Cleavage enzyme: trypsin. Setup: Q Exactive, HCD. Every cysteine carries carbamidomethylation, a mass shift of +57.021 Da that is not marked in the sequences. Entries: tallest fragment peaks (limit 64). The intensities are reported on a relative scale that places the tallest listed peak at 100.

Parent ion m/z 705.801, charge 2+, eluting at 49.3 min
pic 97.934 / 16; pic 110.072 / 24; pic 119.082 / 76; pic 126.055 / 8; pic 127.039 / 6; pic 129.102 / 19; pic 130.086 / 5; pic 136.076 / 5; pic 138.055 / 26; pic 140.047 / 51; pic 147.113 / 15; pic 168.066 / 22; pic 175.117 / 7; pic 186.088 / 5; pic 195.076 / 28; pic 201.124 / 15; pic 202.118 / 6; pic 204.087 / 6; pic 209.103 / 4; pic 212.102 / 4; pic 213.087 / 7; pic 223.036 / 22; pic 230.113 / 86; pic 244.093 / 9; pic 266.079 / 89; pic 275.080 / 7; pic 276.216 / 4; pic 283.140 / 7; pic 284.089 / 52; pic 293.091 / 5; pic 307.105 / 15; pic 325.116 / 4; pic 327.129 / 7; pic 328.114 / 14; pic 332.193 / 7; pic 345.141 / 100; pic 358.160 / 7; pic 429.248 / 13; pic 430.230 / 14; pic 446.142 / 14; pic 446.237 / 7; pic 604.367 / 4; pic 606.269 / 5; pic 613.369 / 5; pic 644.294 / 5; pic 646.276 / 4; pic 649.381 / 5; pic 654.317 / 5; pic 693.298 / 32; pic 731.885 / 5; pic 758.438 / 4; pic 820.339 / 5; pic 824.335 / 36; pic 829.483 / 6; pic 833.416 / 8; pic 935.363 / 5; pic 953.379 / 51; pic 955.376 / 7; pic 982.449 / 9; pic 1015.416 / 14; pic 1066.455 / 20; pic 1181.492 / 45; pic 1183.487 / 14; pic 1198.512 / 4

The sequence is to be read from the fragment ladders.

The 2+ precursor ion, m/z 705.801, has neutral mass 1409.587 Da.

y series | from C-terminus | start H2O + H+ (19.018):
y1 147.113: +128.095 = K
y3 332.193: +185.080 = a gap that could be A + N, or G + Q
y4 446.237: +114.044 = N
y5 606.269: +160.032 = C(+57.02)
y6 693.298: +87.029 = S
y7 824.335: +131.037 = M
y8 953.379: +129.044 = E
y9 1066.455: +113.076 = L/I
y10 1181.492: +115.037 = D
Mass difference, last y ion to MH+: 229.10 = a gap that could be Q + T

The b ladder begins at 1.007 (a proton) and is read from the N-terminus:
b2 230.113: +229.106 = a gap that could be Q + T
b3 345.141: +115.028 = D

That gives <gap 229.106>DLEMSCN<gap 185.080>K; these steps do not settle the rest. I and L are not distinguished.

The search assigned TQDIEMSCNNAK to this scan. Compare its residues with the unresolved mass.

229.106 = TQ (calculated 229.106)
185.080 = NA (calculated 185.080)
Its calculated mass is 1409.592 Da, and the precursor gives 1409.587.

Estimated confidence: 99%
Matched peaks:
147.113 → y1
332.193 → y3
446.237 → y4
606.269 → y5
693.298 → y6
824.335 → y7
953.379 → y8
1066.455 → y9
1181.492 → y10
230.113 → b2
345.141 → b3
129.102 → y1-H2O
130.086 → y1-NH3
201.124 → y2-NH3
935.363 → y8-H2O
646.276 → y11-H2O^2
212.102 → b2-H2O
213.087 → b2-NH3
327.129 → b3-H2O
328.114 → b3-NH3
202.118 → a2
186.088 → NA internal
244.093 → QD internal
275.080 → CN internal
358.160 → DIE internal